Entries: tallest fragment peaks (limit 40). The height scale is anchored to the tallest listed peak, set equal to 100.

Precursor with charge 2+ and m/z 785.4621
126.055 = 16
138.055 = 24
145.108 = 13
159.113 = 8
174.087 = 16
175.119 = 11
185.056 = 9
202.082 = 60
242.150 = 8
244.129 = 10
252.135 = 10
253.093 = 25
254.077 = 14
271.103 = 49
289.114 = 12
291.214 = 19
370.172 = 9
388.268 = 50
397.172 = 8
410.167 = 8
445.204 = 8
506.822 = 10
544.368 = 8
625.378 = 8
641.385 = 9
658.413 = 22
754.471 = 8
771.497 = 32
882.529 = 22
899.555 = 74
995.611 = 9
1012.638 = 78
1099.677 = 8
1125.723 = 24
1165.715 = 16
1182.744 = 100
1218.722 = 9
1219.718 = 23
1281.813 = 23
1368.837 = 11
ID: NSSVGLIQLNRPK(+144.10)
Reliability: 0.99
Could also be: none found
Precursor mass error: -1.5 ppm | Explained intensity: 81% | Bonds covered: 11 of 12 | Residues the ladder does not order: N1-S2
Identified fragments:
291.214: y1+
388.268: y2+
544.368: y3+
658.413: y4+
771.497: y5+
899.555: y6+
1012.638: y7+
506.822: y7++
1125.723: y8+
1182.744: y9+
1281.813: y10+
1368.837: y11+
202.082: b2+
289.114: b3+
445.204: b5+
641.385: y4-NH3+
754.471: y5-NH3+
882.529: y6-NH3+
995.611: y7-NH3+
1165.715: y9-NH3+
185.056: b2-NH3+
271.103: b3-H2O+
370.172: b4-H2O+
174.087: a2+
242.150: internal IQ
244.129: internal SVG
145.108: whole tag

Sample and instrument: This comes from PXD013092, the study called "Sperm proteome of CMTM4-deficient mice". The biological material was derived from Mus musculus. Digestion: trypsin. The experiment used Q Exactive as its mass spectrometer.